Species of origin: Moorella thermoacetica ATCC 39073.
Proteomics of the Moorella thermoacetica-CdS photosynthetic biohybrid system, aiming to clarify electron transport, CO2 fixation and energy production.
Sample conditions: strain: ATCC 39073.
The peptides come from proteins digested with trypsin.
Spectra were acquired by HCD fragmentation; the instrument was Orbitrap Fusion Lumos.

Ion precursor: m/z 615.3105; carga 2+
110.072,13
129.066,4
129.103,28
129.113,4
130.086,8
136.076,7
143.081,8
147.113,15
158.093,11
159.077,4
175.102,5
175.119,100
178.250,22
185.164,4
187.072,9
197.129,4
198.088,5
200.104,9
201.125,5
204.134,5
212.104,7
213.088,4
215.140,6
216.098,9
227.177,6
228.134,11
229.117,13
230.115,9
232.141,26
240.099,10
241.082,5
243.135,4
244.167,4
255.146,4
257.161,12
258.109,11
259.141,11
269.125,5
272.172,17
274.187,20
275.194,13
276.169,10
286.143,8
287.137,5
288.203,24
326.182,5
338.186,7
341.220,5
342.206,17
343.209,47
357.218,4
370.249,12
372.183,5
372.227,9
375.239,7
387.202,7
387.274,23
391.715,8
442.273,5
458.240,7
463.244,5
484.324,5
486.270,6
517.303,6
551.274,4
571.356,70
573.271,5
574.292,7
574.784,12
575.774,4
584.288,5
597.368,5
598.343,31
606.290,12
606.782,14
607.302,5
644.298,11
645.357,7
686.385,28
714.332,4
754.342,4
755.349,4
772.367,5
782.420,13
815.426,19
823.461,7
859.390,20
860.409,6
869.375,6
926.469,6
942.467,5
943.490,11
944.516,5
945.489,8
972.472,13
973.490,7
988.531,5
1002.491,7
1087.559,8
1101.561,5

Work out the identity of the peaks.
175.119: y1 +R
276.169: y2 +T
375.239: y3 +V
571.356: y5 +PV
686.385: y6 +D
815.426: y7 +E
943.490: y8 +Q
1087.559: y10 +GS
143.081: b2 +AA
200.104: b3 +G
287.137: b4 +S
158.093: y1-NH3
259.141: y2-NH3
357.218: y3-H2O
926.469: y8-NH3
463.244: y8-H2O 2+
269.125: b4-H2O
198.088: int AGS-H2O
216.098: int AGS
129.113: imm. R

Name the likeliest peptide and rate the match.
AAGSQEDPVVTR
Certainty: very strong
Other candidates: none